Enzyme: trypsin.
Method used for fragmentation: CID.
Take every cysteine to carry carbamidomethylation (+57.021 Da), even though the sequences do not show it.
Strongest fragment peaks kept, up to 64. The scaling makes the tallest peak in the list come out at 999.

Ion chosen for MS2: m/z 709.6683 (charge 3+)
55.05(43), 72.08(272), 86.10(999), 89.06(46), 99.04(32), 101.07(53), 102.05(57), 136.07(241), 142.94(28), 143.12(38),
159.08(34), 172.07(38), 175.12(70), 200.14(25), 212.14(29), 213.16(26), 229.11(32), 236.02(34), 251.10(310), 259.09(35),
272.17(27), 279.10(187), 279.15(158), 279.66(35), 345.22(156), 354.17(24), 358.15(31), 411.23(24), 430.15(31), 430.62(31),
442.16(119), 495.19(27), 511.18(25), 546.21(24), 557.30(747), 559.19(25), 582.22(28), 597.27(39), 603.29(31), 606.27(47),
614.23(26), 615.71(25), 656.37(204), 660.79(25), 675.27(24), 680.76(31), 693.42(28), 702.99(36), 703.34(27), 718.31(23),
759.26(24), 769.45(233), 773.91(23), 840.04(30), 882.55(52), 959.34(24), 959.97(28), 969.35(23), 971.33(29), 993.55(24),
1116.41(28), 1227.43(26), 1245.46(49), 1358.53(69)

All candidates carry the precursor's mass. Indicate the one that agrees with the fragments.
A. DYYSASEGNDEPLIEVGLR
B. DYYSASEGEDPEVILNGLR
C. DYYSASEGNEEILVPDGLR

Answer: C

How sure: firm, 99%
Labelled peaks: 72.08 imm(V); 86.10 imm(L/I); 102.05 imm(E); 136.07 imm(Y); 159.08 int(SA); 172.07 int(GN); 175.12 y1; 213.16 int(LV); 251.10 a2; 259.09 int(EE); 279.10 b2; 279.15 y5++; 345.22 y3; 442.16 b3; 511.18 b4-H2O; 557.30 y5; 582.22 b5-H2O; 656.37 y6; 769.45 y7; 882.55 y8; 969.35 b9-H2O; 1116.41 b10; 1245.46 b11; 1358.53 b12